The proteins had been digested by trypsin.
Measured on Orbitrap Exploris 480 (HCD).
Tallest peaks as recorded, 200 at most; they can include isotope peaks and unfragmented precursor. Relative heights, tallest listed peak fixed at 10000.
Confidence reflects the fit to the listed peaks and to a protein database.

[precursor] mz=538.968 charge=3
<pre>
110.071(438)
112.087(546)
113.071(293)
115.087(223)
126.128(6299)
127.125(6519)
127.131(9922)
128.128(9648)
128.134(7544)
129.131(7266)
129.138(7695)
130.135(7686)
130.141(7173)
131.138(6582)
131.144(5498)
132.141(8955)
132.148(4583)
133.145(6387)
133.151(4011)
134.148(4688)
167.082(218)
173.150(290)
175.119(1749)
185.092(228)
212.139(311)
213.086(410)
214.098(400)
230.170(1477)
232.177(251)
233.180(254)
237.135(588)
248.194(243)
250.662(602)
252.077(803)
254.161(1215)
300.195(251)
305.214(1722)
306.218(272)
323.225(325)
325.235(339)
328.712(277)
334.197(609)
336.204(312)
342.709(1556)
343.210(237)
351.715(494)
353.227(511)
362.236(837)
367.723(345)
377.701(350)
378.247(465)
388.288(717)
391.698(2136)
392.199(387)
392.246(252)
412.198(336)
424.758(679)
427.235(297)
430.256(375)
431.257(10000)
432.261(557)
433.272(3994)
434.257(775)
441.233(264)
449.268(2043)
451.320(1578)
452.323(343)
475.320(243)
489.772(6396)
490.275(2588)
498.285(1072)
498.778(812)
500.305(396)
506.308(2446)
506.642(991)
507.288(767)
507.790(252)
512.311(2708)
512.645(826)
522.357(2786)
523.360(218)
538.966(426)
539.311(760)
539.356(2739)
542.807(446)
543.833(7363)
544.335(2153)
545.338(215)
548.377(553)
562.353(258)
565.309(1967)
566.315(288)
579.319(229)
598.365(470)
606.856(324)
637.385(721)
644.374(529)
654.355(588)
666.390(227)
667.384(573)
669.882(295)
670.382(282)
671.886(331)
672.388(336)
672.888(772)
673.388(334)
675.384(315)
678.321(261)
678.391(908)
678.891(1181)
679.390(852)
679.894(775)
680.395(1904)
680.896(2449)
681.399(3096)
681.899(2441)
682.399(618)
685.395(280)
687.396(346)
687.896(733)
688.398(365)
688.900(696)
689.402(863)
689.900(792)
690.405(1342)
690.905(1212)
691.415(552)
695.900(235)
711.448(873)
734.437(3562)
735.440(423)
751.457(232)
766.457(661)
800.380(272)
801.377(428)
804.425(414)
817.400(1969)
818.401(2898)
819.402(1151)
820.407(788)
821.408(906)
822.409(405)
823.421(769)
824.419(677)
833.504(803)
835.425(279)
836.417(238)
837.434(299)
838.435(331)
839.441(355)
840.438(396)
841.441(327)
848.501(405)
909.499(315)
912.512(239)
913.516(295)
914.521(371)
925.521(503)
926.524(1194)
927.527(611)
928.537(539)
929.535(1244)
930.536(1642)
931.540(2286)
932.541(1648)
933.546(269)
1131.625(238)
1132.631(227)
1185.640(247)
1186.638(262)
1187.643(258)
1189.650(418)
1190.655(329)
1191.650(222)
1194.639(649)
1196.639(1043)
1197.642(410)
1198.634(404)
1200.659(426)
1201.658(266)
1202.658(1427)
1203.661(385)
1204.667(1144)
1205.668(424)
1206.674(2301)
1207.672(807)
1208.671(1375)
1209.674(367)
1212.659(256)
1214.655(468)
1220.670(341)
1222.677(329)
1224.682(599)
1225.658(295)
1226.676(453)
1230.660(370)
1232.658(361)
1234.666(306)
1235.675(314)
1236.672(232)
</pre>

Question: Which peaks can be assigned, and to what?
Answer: y1 at 451.320; y2 at 522.357; y3 at 637.385; y4 at 734.437; y4^2 at 367.723; y5 at 833.504; y7^2 at 543.833; b1 at 362.236; b4^2 at 391.698; b5^2 at 441.233; b2-H3PO4 at 431.257; b4-H3PO4^2 at 342.709; b5-H3PO4^2 at 392.246; b7-H3PO4^2 at 498.285; precursor-H3PO4^3 at 506.308; precursor^3 at 538.966; int(PRV) at 353.227; int(PRVPD) at 565.309; Imm-R-NH3 at 112.087; intact tag at 305.214; reporter at 126.128; reporter at 127.125; reporter at 127.131; reporter at 128.128; reporter at 128.134; reporter at 129.131; reporter at 129.138; reporter at 130.135; reporter at 130.141; reporter at 131.138; reporter at 131.144; reporter at 132.141; reporter at 132.148; reporter at 133.145; reporter at 133.151; reporter at 134.148; intact tag iso1 at 306.218; b4-H3PO4^2 iso1 at 343.210; b4^2 iso1 at 392.199; b2-H3PO4 iso1 at 432.261; y1 iso1 at 452.323; precursor-H3PO4^3 iso1 at 506.642; y2 iso1 at 523.360; y7^2 iso1 at 544.335; int(PRVPD) iso1 at 566.315; y4 iso1 at 735.440

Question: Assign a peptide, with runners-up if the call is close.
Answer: (tmtpro)-GS(ph)PRVPDAK(tmtpro)
Chance of being right: 0.99
Next best: none found

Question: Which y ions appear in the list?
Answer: y1, y2, y3, y4, y5 and y7.